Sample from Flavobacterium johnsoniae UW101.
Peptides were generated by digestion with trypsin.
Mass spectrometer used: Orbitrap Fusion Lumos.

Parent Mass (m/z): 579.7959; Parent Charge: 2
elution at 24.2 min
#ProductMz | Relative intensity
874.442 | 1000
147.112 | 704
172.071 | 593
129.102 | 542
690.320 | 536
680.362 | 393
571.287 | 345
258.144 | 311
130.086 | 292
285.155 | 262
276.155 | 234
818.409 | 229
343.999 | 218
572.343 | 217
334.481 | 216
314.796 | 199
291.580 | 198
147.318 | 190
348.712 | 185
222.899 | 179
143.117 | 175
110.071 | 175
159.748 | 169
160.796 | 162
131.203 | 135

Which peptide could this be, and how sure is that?
NGLGHTGFVEK (confidence 99%)

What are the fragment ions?
147.112 y1; 276.155 y2; 680.362 y6; 874.442 y8; 172.071 b2; 285.155 b3; 129.102 y1-18; 130.086 y1-17; 258.144 y2-18; 571.287 parent-17^2; 110.071 imm(H)

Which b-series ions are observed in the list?
b2 and b3.